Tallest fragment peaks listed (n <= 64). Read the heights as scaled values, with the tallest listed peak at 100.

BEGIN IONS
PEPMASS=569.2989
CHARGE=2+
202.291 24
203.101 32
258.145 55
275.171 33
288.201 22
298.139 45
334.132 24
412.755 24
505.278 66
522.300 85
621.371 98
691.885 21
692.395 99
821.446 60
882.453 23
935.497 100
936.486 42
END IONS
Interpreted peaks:
288.201 y2
522.300 y4
621.371 y5
821.446 y7
203.101 b2
505.278 y4-NH3
Candidate peptides:
- TTNEAVAYLR [confident, 99%]
PTMs: none | Molecular formula: C49H80N14O17 | Calculated mass: 1136.5826 Da | Mass error: +0.6 ppm | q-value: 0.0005 | Source protein: Ribosomal protein uS12 methylthiotransferase RimO (rimO, B1XPZ7) | Order not shown by the fragments: E4-A5, A7-Y8, L9-R10

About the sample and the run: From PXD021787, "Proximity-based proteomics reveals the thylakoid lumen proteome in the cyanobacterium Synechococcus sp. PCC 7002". Organisms in this study: Synechococcus sp. and Picosynechococcus sp. PCC 7002. Recorded for this sample: strain: PCC 7002; material: cells; medium: A+ medium, 37 °C, continuous light; treatment: biotin-phenol 2.5 mM 30 min then H2O2 10 mM 1 min (APEX2 labelling); extract: streptavidin enrichment of biotinylated proteins, on-bead trypsin digest. Protease: trypsin. Note that the instrument was Q Exactive HF-X. Note that fragments of known charge are reported as if singly charged.